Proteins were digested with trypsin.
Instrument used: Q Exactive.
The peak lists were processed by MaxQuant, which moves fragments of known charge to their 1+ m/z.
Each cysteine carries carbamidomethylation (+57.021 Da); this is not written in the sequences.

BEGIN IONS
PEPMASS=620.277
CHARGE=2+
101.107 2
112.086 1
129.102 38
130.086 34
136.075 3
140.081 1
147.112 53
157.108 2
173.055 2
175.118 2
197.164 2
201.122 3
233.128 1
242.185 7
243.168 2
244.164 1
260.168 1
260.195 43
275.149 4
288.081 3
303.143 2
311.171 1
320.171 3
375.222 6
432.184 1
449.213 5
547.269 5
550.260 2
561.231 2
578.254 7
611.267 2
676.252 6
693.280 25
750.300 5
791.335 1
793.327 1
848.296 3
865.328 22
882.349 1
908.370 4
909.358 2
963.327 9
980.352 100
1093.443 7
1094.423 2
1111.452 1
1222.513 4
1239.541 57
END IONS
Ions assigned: 147.11: y_1+ +K, 260.20: y_2+ +L, 375.22: y_3+ +D, 547.27: y_5+ +GD, 791.34: y_7+ +ED, 320.17: b_2+ +RY, 449.21: b_3+ +E, 578.25: b_4+ +E, 693.28: b_5+ +D, 750.30: b_6+ +G, 865.33: b_7+ +D, 980.35: b_8+ +D, 1093.44: b_9+ +L, 129.10: y_1-H2O+, 130.09: y_1-NH3+, 242.19: y_2-H2O+, 243.17: y_2-NH3+, 303.14: b_2-NH3+, 432.18: b_3-NH3+, 561.23: b_4-NH3+, 676.25: b_5-NH3+, 848.30: b_7-NH3+, 963.33: b_8-NH3+, 550.26: a_4+, 611.27: p-H2O++, 1239.54: p+, 173.06: int. DG, 288.08: int. DGD, 101.11: imm(K), 112.09: imm(R-NH3), 136.08: imm(Y)
Likeliest peptide: RYEEDGDDLK - 99%
Share of listed intensity explained: 93% | Order not shown by the fragments: R1-Y2